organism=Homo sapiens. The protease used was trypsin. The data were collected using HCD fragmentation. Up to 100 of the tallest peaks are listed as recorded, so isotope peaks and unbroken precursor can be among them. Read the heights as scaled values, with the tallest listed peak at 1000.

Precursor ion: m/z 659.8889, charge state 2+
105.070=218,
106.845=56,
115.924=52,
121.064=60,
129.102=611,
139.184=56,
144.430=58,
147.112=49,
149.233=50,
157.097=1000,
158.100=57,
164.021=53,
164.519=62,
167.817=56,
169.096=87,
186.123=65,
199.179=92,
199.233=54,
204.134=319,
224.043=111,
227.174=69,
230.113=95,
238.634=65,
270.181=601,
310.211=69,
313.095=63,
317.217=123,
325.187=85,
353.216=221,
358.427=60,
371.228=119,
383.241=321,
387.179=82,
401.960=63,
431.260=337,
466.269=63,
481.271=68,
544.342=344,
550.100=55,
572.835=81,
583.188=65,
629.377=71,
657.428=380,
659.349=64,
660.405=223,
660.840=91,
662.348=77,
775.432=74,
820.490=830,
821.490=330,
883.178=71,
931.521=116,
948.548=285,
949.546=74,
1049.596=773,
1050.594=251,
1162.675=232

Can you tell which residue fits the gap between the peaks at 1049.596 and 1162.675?
The match is leucine or isoleucine (L/I): gap 113.079, residue mass 113.084.

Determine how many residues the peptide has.
11 residues.

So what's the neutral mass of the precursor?
Take the m/z, subtract 1.00728, multiply what remains by 2, and you get 1317.763 Da.

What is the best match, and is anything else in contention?
[Carbamyl]-LLTQYILNLGK
Assignment confidence: 99%
Not ruled out: none close

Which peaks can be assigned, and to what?
- 129.102: a1
- 147.112: y1
- 157.097: b1
- 158.100: b1 iso1
- 186.123: y2-H2O
- 199.179: int(IL-CO)
- 204.134: y2
- 227.174: int(IL)
- 230.113: int(TQ)
- 270.181: b2
- 317.217: y3
- 353.216: b3-H2O
- 371.228: b3
- 431.260: y4
- 466.269: y8-NH3^2
- 481.271: b4-H2O
- 544.342: y5
- 572.835: y10-H2O^2
- 657.428: y6
- 662.348: b5
- 775.432: b6
- 820.490: y7
- 821.490: y7 iso1
- 931.521: y8-NH3
- 948.548: y8
- 949.546: y8 iso1
- 1049.596: y9
- 1050.594: y9 iso1
- 1162.675: y10

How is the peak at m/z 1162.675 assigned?
The peak at m/z 1162.675 belongs to y10, i.e. the last 10 residues (LTQYILNLGK), charge 1+.

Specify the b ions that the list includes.
b1, b2, b3, b5 and b6.

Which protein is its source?
AP-3 complex subunit beta-1 (AP3B1, O00203), residues 553 to 563.

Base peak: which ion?
That's b1 at m/z 157.097, in other words the first residue (L), charge 1+.